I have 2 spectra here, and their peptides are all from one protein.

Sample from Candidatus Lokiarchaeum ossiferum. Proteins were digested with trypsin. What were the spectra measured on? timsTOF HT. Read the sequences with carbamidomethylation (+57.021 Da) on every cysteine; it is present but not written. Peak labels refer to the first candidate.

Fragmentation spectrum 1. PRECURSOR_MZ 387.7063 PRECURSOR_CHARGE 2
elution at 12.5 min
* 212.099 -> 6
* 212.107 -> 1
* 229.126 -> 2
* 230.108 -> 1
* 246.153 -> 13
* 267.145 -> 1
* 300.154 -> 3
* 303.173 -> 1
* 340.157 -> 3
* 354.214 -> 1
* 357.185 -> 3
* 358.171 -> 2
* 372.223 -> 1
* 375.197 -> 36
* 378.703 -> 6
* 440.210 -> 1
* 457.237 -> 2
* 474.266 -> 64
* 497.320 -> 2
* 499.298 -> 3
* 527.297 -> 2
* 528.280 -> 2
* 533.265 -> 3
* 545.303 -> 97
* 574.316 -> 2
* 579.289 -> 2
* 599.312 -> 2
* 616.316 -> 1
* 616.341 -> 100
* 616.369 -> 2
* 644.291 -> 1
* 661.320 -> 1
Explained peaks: b3-H2O at 212.099 | y2-NH3 at 229.126 | y2 at 246.153 | internal AVE at 300.154 | y3-H2O at 357.185 | y3-NH3 at 358.171 | y3 at 375.197 | prec-H2O²⁺ at 378.703 | y4-NH3 at 457.237 | y4 at 474.266 | y5-H2O at 527.297 | y5-NH3 at 528.280 | y5 at 545.303 | y6-NH3 at 599.312 | y6 at 616.341
Peptide: GTAAVEAR
Conf.: 99%

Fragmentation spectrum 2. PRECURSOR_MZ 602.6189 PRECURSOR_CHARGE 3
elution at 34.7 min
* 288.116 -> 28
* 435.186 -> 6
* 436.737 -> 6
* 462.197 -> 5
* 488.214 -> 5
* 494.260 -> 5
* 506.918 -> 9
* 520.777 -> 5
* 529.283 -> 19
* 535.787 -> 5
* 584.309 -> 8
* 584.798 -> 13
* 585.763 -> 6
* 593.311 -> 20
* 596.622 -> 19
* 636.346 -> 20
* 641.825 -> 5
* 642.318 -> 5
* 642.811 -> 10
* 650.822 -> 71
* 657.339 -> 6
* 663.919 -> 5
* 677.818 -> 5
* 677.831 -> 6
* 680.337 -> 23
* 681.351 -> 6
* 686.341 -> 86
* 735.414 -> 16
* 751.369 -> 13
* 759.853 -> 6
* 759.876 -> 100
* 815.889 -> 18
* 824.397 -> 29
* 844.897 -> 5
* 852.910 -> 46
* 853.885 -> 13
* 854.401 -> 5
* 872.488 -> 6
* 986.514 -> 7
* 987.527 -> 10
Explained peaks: b3 at 288.116 | b4 at 435.186 | y7²⁺ at 436.737 | internal FADQ at 462.197 | b5-H2O at 488.214 | y13³⁺ at 506.918 | y9²⁺ at 529.283 | y10-NH3²⁺ at 584.798 | b11²⁺ at 585.763 | y10²⁺ at 593.311 | prec-H2O³⁺ at 596.622 | y5 at 636.346 | y11-H2O²⁺ at 641.825 | y11-NH3²⁺ at 642.318 | y11²⁺ at 650.822 | y12-NH3²⁺ at 677.831 | y12²⁺ at 686.341 | y6 at 735.414 | y13-NH3²⁺ at 751.369 | y13²⁺ at 759.876 | y14-NH3²⁺ at 815.889 | y14²⁺ at 824.397 | y15²⁺ at 852.910 | y8 at 986.514
Peptide: TGEFADQANHVNALYR
Conf.: 99%

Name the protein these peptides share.
Gelsolin-like domain-containing protein (NEF87_004102, A0ABY6HY72).

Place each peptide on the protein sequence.
GTAAVEAR (51-58), TGEFADQANHVNALYR (108-123).

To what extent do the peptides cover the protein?
The sequence coverage is 24 of 322 residues, equal to 7%.